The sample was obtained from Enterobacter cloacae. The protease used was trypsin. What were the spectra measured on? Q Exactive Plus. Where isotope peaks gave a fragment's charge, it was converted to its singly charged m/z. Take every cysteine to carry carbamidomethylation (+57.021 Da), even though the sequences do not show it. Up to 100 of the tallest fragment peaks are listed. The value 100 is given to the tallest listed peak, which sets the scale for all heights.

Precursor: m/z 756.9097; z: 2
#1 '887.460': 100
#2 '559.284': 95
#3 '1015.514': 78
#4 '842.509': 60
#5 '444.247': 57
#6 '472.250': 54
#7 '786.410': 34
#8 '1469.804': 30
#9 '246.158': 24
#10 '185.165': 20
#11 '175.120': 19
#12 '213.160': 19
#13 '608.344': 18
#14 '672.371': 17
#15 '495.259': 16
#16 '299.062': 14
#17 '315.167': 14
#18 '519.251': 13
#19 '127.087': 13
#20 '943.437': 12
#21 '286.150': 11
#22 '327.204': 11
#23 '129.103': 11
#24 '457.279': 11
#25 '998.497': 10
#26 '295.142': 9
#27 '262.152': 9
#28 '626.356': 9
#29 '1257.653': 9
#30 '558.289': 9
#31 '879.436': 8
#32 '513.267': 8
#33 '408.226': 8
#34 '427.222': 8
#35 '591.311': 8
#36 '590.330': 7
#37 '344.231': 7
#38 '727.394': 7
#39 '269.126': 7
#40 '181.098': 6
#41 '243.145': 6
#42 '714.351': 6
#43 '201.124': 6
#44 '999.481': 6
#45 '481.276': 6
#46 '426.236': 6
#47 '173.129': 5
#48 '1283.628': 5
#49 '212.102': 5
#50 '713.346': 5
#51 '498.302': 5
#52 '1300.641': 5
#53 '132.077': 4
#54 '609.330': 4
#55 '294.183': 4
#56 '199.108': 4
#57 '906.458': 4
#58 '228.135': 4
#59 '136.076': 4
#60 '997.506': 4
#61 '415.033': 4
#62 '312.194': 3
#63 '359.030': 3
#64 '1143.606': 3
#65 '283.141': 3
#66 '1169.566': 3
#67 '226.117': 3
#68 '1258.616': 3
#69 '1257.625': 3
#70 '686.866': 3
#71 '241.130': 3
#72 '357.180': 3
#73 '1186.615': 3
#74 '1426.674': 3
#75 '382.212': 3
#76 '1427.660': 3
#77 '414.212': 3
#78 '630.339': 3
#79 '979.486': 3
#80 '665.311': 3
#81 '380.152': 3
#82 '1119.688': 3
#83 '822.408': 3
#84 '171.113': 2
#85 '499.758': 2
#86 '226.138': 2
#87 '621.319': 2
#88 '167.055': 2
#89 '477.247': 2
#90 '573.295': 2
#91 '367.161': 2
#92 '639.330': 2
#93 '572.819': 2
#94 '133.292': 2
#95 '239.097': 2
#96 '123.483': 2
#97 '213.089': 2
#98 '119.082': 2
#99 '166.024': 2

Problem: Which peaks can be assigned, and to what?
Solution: {"173.129": "internal IS-CO", "175.120": "y1", "185.165": "a2", "201.124": "internal IS", "213.160": "b2", "228.135": "internal LN", "246.158": "y2", "286.150": "internal NK[+43.0058]", "315.167": "internal NIS", "327.204": "b3", "414.212": "internal NK[+43.0058]Q", "427.222": "internal ISPE", "472.250": "y4", "481.276": "b4-NH3", "498.302": "b4", "499.758": "y9-NH3 2+", "559.284": "y5", "608.344": "b5-H2O", "609.330": "b5-NH3", "626.356": "b5", "672.371": "y6", "786.410": "y7", "887.460": "y8", "997.506": "y9-H2O", "998.497": "y9-NH3", "1015.514": "y9", "1186.615": "y10", "1283.628": "y11-NH3", "1300.641": "y11"}

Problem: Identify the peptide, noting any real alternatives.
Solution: VLNK[+43.0058]QTNISPEAR (confidence 0.90)

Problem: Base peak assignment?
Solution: The peak at m/z 887.460 is assigned to y8, which represents the last 8 residues (TNISPEAR), charge 1+.

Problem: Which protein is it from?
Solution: LacI family transcriptional regulator (TUM16652_36430, A0ABD0BXR2), residues 22 to 34 (not unique: other genes encoding it, 8).

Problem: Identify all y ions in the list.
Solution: y1, y2, y4, y5, y6, y7, y8, y9, y10 and y11.

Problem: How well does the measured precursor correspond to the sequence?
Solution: The expected m/z is 756.9101, making the error -0.5 ppm.